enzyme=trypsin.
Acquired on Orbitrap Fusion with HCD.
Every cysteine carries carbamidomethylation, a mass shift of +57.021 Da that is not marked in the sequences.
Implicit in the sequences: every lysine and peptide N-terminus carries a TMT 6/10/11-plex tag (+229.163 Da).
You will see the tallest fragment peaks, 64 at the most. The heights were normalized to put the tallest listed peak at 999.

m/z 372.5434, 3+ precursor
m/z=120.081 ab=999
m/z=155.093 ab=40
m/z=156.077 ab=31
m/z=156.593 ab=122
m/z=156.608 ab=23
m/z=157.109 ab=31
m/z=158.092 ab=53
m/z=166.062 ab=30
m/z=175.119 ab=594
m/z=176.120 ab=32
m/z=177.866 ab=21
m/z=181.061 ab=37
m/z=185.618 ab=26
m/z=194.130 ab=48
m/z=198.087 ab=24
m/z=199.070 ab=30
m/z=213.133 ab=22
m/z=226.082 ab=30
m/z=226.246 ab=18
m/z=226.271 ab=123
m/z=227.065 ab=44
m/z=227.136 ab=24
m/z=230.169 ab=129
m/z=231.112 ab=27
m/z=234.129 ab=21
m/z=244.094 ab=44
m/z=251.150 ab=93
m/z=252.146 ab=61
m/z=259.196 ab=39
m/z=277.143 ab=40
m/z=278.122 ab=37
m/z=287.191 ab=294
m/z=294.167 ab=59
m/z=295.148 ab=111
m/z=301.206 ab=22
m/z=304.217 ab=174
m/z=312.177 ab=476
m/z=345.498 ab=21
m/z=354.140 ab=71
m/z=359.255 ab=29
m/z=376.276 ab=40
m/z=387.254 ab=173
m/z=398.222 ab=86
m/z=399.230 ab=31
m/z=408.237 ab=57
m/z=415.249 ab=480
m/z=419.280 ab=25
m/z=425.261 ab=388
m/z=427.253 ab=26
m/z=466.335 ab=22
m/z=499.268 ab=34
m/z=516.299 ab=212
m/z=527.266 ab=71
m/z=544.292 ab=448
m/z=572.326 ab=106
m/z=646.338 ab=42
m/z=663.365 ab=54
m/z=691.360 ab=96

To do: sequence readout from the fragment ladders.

The precursor, m/z 372.5434 with charge state 3+, has neutral mass 1114.608 Da.

y-ion ladder, read starting at the C-terminus, from H2O plus a proton (19.018):
y1 175.119: +156.101 = R
y2 312.177: +137.058 = H
y3 425.261: +113.084 = L/I
y4 572.326: +147.065 = F
How far from the last y ion to MH+? 543.29 = perhaps Q + W, after taking off the terminal +229.16 (order unknown)

The b ladder begins at 1.007 (a proton) and is read from the N-terminus:
b1 287.191: +286.184 = G with the terminal +229.16
b2 415.249: +128.058 = Q
b3 544.292: +129.043 = E
b4 691.360: +147.068 = F
Difference between MH+ less water and the last b ion: 406.25 = a stretch that the mass alone does not identify

GQEFLHR matches; calculated mass 1114.609 Da. Telling L from I takes more than these masses.

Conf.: high
Fragment annotation:
120.081: immonium F
156.593: y2^2
157.109: y1-H2O
158.092: y1-NH3
175.119: y1
176.120: y1 M+1
213.133: y3^2
230.169: cleaved tag
251.150: internal-LH
259.196: a1
287.191: b1
294.167: y2-H2O
295.148: y2-NH3
312.177: y2
387.254: a2
398.222: b2-NH3
408.237: y3-NH3
415.249: b2
425.261: y3
516.299: a3
527.266: b3-NH3
544.292: b3
572.326: y4
663.365: a4
691.360: b4